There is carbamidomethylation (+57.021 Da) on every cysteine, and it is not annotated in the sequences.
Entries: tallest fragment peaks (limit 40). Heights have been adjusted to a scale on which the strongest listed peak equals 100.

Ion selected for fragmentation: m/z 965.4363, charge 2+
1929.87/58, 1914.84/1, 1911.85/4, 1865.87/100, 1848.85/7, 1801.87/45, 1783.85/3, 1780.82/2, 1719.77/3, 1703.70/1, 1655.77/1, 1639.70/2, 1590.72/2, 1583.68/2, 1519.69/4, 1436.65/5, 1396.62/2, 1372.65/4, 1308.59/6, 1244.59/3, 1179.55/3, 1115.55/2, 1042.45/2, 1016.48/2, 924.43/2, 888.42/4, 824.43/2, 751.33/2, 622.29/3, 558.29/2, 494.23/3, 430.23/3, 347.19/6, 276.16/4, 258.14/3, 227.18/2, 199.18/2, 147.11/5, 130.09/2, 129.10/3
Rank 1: ILNEM(ox)RDQYEQM(ox)AEK [99%]
Intensity explained: 47% | Bond coverage: 9 of 14 | Source protein: Keratin, type I cytoskeletal 16 (KRT16, P08779) | Residues: 285-299 | Residues whose order the peaks leave open: N3-D7
Annotated peaks: 129.10 (y1-H2O), 130.09 (y1-NH3), 147.11 (y1), 199.18 (a2), 227.18 (b2), 258.14 (y2-H2O), 276.16 (y2), 347.19 (y3), 430.23 (y4-CH4SO), 494.23 (y4), 558.29 (y5-CH4SO), 622.29 (y5), 751.33 (y6), 824.43 (b7-CH4SO), 888.42 (b7), 1016.48 (b8), 1042.45 (y8), 1115.55 (b9-CH4SO), 1179.55 (b9), 1244.59 (b10-CH4SO), 1308.59 (b10), 1372.65 (b11-CH4SO), 1396.62 (y11-CH4SO), 1436.65 (b11), 1519.69 (b12-CH4SO), 1583.68 (b12), 1590.72 (b13-CH4SO), 1639.70 (y13-CH4SO), 1703.70 (y13), 1719.77 (b14-CH4SO), 1929.87 (parent)

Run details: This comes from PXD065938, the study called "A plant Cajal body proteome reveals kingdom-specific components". Sample species: Nicotiana benthamiana. The sample: material: leaf; extract: streptavidin-enriched biotinylated proteins; treatment: biotin labelling; method: Q Exactive HF, top7; pooled peak list. Peptides were generated by digestion with trypsin. Multiply charged fragments may be listed at their singly charged m/z, since the data were charge-deconvoluted.